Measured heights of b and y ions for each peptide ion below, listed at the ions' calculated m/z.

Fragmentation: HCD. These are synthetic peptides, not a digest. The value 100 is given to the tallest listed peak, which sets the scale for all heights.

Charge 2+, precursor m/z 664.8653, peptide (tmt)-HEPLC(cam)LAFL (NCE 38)
- 1050.560 13 (b7)
- 979.523 12 (b6)
- 866.439 39 (b5)
- 706.409 51 (b4)
- 593.324 8 (b3)
- 525.784 2 (b7++)
- 496.272 80 (b2)
- 490.265 13 (b6++)
- 433.723 100 (b5++)
- 367.229 28 (b1)
- 353.708 42 (b4++)
- 350.207 2 (y3)
- 279.170 33 (y2)
- 132.102 4 (y1)

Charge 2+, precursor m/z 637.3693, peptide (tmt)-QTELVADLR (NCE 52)
- 800.472 2 (b5)
- 701.403 16 (b4)
- 686.420 1 (y6)
- 588.319 53 (b3)
- 459.276 17 (b2)
- 358.229 29 (b1)
- 288.203 100 (y2)
- 175.119 100 (y1)

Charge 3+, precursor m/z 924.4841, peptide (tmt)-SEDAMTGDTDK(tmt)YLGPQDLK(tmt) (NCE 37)
- 1252.520 27 (b10)
- 1162.667 8 (y8)
- 1142.046 21 (b17++)
- 1106.090 11 (y16++)
- 1084.533 5 (b16++)
- 1070.572 3 (y15++)
- 1036.445 34 (b8)
- 1005.051 4 (y14++)
- 999.604 27 (y7)
- 971.977 14 (b14++)
- 954.528 4 (y13++)
- 943.466 23 (b13++)
- 886.924 39 (b12++)
- 886.520 63 (y6)
- 868.503 34 (y11++)
- 864.397 15 (b6)
- 829.498 33 (y5)
- 805.393 29 (b11++)
- 763.349 23 (b5)
- 760.466 65 (y9++)
- 732.445 5 (y4)
- 632.309 30 (b4)
- 604.387 17 (y3)
- 561.272 98 (b3)
- 489.360 100 (y2)
- 446.245 22 (b2)
- 415.253 4 (y5++)
- 376.276 60 (y1)
- 317.202 19 (b1)

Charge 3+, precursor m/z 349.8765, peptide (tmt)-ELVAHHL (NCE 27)
- 779.461 6 (b5)
- 642.402 7 (b4)
- 576.325 5 (y5)
- 571.365 13 (b3)
- 477.257 31 (y4)
- 472.297 100 (b2)
- 406.220 15 (y3)
- 390.234 1 (b5++)
- 359.213 73 (b1)
- 288.666 3 (y5++)
- 269.161 60 (y2)
- 239.132 6 (y4++)
- 203.614 3 (y3++)
- 132.102 4 (y1)

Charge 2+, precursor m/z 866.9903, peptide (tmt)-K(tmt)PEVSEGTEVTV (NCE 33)
- 1415.778 3 (b9)
- 1286.736 1 (b8)
- 1185.688 2 (b7)
- 1128.667 2 (b6)
- 999.624 2 (b5)
- 912.592 3 (b4)
- 813.523 3 (b3)
- 808.451 9 (b11++)
- 757.927 30 (b10++)
- 708.393 100 (b9++)
- 643.871 27 (b8++)
- 593.348 13 (b7++)
- 587.428 23 (b1)
- 564.837 14 (b6++)
- 318.202 1 (y3)
- 219.134 14 (y2)

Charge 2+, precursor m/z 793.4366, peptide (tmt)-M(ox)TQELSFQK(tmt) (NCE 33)
- 1209.668 58 (y8)
- 1108.620 65 (y7)
- 1082.539 3 (b7)
- 980.561 38 (y6)
- 935.471 13 (b6)
- 851.519 65 (y5)
- 848.439 17 (b5)
- 738.435 100 (y4)
- 735.354 20 (b4)
- 651.403 51 (y3)
- 606.312 12 (b3)
- 504.334 53 (y2)
- 478.253 10 (b2)
- 377.206 33 (b1)
- 376.276 74 (y1)

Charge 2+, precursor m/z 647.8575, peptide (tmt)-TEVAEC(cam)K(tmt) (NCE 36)
- 964.497 68 (y6)
- 835.455 55 (y5)
- 759.409 55 (b5)
- 736.386 100 (y4)
- 665.349 47 (y3)
- 630.366 59 (b4)
- 559.329 57 (b3)
- 536.306 67 (y2)
- 460.260 95 (b2)
- 376.276 44 (y1)
- 331.218 44 (b1)

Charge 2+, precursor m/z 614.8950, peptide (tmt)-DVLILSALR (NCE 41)
- 884.593 44 (y8)
- 870.550 18 (b6)
- 785.524 17 (y7)
- 783.518 20 (b5)
- 672.440 22 (y6)
- 670.434 81 (b4)
- 557.350 100 (b3)
- 446.272 10 (y4)
- 444.266 34 (b2)
- 345.197 67 (b1)
- 175.119 84 (y1)

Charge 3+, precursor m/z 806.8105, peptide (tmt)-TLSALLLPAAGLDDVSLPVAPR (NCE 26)
- 1580.910 2 (b14)
- 1477.801 19 (y15)
- 1380.748 3 (y14)
- 1309.711 6 (y13)
- 1238.674 18 (y12)
- 1237.772 3 (b11)
- 1181.652 5 (y11)
- 1180.750 6 (b10)
- 1109.713 8 (b9)
- 1068.568 21 (y10)
- 953.541 8 (y9)
- 941.623 100 (b7)
- 838.515 7 (y8)
- 828.539 47 (b6)
- 795.946 3 (y16++)
- 739.404 49 (y15++)
- 715.455 19 (b5)
- 652.414 12 (y6)
- 602.371 5 (b4)
- 539.330 59 (y5)
- 343.209 10 (y3)
- 272.172 15 (y2)
- 175.119 1 (y1)

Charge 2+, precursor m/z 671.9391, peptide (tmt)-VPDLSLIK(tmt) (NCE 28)
- 1014.640 43 (y7)
- 967.603 2 (b7)
- 854.518 2 (b6)
- 802.560 13 (y5)
- 741.434 1 (b5)
- 689.476 5 (y4)
- 654.402 3 (b4)
- 602.444 3 (y3)
- 541.318 22 (b3)
- 507.823 6 (y7++)
- 489.360 5 (y2)
- 376.276 13 (y1)
- 329.239 100 (b1)

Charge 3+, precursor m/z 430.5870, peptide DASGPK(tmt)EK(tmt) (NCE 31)
- 552.345 100 (y6++)
- 508.829 79 (y5++)
- 505.318 26 (y2)
- 480.318 82 (y4++)
- 431.792 25 (y3++)
- 376.276 29 (y1)
- 331.125 2 (b4)
- 274.103 4 (b3)
- 187.071 29 (b2)